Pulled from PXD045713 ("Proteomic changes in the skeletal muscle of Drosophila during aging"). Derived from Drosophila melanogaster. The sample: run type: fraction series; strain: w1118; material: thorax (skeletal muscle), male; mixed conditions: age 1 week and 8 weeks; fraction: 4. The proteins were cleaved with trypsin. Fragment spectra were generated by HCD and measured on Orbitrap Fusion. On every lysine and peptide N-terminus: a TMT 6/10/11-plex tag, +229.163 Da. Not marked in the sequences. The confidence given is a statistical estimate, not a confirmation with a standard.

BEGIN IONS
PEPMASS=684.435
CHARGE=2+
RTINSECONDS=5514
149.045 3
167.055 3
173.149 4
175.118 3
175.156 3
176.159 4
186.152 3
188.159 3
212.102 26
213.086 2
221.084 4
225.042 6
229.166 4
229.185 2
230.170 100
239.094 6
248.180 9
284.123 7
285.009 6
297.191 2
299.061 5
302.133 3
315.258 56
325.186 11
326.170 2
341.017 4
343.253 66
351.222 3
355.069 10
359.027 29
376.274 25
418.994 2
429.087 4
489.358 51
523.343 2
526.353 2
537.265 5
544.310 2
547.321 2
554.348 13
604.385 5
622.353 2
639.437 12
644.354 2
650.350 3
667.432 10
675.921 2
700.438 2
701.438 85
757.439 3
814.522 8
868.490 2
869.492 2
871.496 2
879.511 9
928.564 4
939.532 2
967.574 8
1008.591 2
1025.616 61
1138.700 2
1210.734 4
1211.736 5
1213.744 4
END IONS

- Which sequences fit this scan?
    IPNIPDIK, 99%

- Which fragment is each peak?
  376.274	y1
489.358	y2
604.385	y3
701.438	y4
351.222	y4²⁺
814.522	y5
928.564	y6
1025.616	y7
343.253	b1
554.348	b3
667.432	b4
879.511	b6
1008.591	y7-NH3
315.258	a1
526.353	a3
639.437	a4
675.921	prec-NH3²⁺
212.102	internal PN
213.086	internal PD
325.186	internal PNI
326.170	internal IPD
537.265	internal PNIPD
650.350	internal PNIPDI
230.170	cleaved tag

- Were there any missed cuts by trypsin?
  None.

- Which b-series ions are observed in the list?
  b1, b3, b4 and b6.